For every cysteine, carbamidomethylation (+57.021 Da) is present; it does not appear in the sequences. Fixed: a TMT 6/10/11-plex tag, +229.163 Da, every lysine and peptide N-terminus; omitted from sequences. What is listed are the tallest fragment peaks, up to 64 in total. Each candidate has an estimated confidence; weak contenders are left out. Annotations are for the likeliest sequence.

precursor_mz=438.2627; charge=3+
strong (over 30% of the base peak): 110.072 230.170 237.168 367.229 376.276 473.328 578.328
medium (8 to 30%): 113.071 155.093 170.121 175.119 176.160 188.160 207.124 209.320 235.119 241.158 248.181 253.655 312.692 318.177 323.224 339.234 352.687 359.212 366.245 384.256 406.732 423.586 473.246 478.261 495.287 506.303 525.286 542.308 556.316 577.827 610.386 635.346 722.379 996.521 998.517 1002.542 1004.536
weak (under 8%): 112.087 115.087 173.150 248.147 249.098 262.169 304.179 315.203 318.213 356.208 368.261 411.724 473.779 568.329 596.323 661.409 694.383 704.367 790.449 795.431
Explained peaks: 376.276 is y1 +K, 473.328 is y2 +P, 237.168 is y2++, 661.409 is y4 +ST, 790.449 is y5 +E, 473.779 is y6++ +R, 367.229 is b1 +H, 262.169 is b2++ +R, 506.303 is b2-NH3, 253.655 is b2-NH3++, 635.346 is b3-NH3, 318.177 is b3-NH3++, 722.379 is b4-NH3, 411.724 is b5-H2O++, 339.234 is a1, 110.072 is H immonium, 112.087 is R-NH3 immonium, 230.170 is intact tag
Potential peptides:
  HRESTPK (0.99)
Modified residues: only the fixed ones
Intensity explained: 51%
From protein: Tubulin--tyrosine ligase-like protein 12 (TTLL12, Q14166)
Location: 441-447
Species: Homo sapiens
Measured neutral mass: 1311.766 Da
Order not shown by the fragments: S4-T5

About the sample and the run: Source organism: Homo sapiens. Sample details: run type: fraction series; material: cells; fraction: 4. Cleavage enzyme: trypsin. Measured on Q Exactive HF (HCD).